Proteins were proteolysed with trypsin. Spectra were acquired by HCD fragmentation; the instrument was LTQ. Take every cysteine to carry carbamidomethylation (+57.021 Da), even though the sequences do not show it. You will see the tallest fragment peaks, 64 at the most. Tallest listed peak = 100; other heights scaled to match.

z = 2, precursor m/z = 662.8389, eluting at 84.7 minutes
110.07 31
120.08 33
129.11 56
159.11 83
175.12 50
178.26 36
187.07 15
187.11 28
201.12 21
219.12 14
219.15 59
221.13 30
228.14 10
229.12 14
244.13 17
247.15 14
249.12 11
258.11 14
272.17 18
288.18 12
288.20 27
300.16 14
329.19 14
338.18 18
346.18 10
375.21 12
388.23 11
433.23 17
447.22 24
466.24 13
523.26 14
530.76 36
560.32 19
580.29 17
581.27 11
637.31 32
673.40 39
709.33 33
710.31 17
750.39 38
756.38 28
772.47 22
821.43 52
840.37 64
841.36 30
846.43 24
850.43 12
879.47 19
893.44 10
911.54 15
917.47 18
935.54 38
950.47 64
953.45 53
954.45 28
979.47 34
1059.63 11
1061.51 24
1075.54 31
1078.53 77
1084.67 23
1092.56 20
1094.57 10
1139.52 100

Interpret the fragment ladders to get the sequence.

The neutral mass calculated from the precursor m/z 662.8389 and charge 2+ is 1323.663 Da.

y series | from C-terminus | start H2O + H+ (19.018):
y1 175.12: +156.10 = R
y2 338.18: +163.06 = Y
y4 523.26: +185.08 = a gap that may be A + N, or G + Q (this step gives no order)
y5 637.31: +114.05 = N
y6 750.39: +113.08 = L/I
y7 821.43: +71.04 = A
y8 950.47: +129.04 = E
y9 1078.53: +128.06 = Q
Subtract the last y ion from the whole peptide (MH+): 246.14 = a gap that may be F + V (this step gives no order)

b ions read from the N-terminal end; the starting point is a proton (1.007):
b2 247.15: +246.14 = a gap that may be F + V (this step gives no order)
b3 375.21: +128.06 = Q

These singly charged ions give only part of the sequence: [gap 246.14]QEALN[gap 185.08]YR. Each L may be isoleucine.

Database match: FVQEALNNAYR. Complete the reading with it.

246.14 Da is FV, whose residues add up to 246.137.
185.08 Da is NA, whose residues add up to 185.080.
The whole peptide comes to 1323.657 Da, against 1323.663 measured.

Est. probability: 99%
Fragment matches: 120.08 is immonium F, 175.12 is y1, 219.15 is a2, 247.15 is b2, 338.18 is y2, 375.21 is b3, 523.26 is y4, 530.76 is y9-H2O++, 637.31 is y5, 750.39 is y6, 821.43 is y7, 950.47 is y8, 1061.51 is y9-NH3, 1078.53 is y9